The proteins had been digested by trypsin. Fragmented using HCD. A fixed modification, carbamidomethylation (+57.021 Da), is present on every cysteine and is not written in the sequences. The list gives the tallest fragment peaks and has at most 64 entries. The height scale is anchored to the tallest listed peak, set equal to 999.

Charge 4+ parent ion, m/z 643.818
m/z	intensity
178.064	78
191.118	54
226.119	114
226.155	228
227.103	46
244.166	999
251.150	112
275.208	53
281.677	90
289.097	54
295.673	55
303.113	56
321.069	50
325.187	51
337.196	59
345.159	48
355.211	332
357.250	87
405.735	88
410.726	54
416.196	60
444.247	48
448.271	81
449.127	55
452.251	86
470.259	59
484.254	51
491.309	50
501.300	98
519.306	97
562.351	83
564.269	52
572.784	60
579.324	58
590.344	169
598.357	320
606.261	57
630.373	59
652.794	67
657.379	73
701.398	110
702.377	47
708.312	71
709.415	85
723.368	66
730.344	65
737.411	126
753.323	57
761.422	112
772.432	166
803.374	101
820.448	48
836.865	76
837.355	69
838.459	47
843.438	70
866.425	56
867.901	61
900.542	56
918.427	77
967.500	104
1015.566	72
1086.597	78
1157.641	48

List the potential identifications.
RYKAAFTECCQAADKAACLLPK - almost certain, 99%

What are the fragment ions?
226.155 y2-H2O, 244.166 y2, 251.150 b4-H2O(2+), 289.097 internal CQ, 295.673 b5(2+), 303.113 internal AAC, 321.069 internal CC, 345.159 internal ACL, 357.250 y3, 410.726 b7-H2O(2+), 416.196 internal AACL, 448.271 b3, 449.127 internal CCQ, 484.254 b8(2+), 491.309 a4, 501.300 b4-H2O, 519.306 b4, 562.351 a5, 564.269 b9(2+), 579.324 y11(2+), 590.344 b5, 630.373 y5, 701.398 y6, 708.312 b11(2+), 709.415 a6, 723.368 y13(2+), 737.411 b6, 772.432 y7, 803.374 y14(2+), 820.448 b7-H2O, 836.865 b14(2+), 838.459 b7, 867.901 y15(2+), 900.542 y8, 918.427 y16(2+), 967.500 b8, 1015.566 y9, 1086.597 y10, 1157.641 y11